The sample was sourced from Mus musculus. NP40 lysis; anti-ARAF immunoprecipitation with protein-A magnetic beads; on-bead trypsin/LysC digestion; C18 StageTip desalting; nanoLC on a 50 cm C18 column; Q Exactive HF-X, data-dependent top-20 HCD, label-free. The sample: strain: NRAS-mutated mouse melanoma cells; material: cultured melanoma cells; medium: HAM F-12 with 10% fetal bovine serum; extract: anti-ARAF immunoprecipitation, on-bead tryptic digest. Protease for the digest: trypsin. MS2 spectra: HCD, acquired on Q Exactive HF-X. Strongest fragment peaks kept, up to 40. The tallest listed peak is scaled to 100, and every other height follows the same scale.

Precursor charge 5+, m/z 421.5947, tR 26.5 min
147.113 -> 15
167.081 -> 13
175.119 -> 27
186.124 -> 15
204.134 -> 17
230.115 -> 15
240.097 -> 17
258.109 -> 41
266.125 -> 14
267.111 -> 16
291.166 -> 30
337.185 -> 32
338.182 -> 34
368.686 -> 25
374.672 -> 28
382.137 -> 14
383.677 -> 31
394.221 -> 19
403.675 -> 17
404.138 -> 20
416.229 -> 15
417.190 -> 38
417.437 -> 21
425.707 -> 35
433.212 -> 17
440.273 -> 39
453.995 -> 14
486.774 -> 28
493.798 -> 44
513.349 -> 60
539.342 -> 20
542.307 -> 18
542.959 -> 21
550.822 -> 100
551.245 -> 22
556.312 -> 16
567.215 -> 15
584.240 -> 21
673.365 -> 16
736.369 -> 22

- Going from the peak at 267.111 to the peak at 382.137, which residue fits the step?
  A difference of 115.026 is observed; it matches aspartate (D), residue mass 115.027.

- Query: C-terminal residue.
  Lysine, written K.

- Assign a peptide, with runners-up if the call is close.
  HEDANKAVEEMNGKEMSGK (99%)

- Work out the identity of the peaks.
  {"y1+": 147.113, "y2-H2O+": 186.124, "y2+": 204.134, "b2+": 267.111, "y3+": 291.166, "y7++": 368.686, "b7-H2O++": 374.672, "b3+": 382.137, "b7++": 383.677, "y8-NH3++": 417.190, "y8++": 425.707, "b8++": 433.212, "y5+": 551.245, "b5+": 567.215, "y7+": 736.369}

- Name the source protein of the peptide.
  Polyadenylate-binding protein (Pabpc4, Q6PHQ9), residues 241 to 259.

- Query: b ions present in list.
  b2, b3, b5, b7 and b8.

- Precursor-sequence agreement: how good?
  The computed m/z is 421.5945; the error is therefore +0.5 ppm.